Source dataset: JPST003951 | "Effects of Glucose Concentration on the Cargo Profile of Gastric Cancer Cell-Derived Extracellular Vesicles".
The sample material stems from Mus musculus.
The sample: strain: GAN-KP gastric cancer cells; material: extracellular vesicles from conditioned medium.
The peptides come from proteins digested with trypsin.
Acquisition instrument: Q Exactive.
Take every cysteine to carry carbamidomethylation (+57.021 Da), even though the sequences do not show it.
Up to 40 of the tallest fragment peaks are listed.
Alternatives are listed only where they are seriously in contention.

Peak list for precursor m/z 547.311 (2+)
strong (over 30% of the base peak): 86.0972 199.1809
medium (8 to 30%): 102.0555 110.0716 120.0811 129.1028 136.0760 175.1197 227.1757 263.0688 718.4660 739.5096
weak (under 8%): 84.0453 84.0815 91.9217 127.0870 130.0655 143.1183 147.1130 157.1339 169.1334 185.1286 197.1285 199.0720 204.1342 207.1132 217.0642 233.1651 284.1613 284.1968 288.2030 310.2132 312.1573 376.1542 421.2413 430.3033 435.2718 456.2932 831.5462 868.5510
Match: M(ox)DLGLLFLR
Confidence: very strong, 99%
Molecular formula: C50H84N12O13S
Calculated mass: 1092.6002 Da
Matched intensity: 65%
Bonds covered: 5 of 8
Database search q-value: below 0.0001
Protein match: Semaphorin-3E (Sema3e, P70275)
Position in protein: 635-643
Organism: Mus musculus
Measured neutral mass: 1092.607 Da
Order not fixed by the main ion series: M1-D2, G4-L6
Interpreted peaks: 86.0972 (imm L/I), 199.1809 (internal-LL-CO), 120.0811 (imm F), 718.4660 (y6), 175.1197 (y1), 227.1757 (internal-LL), 263.0688 (b2), 376.1542 (b3), 312.1573 (b3-CH4SO), 288.2030 (y2), 284.1968 (internal-LGL), 831.5462 (y7), 435.2718 (y3), 199.0720 (b2-CH4SO)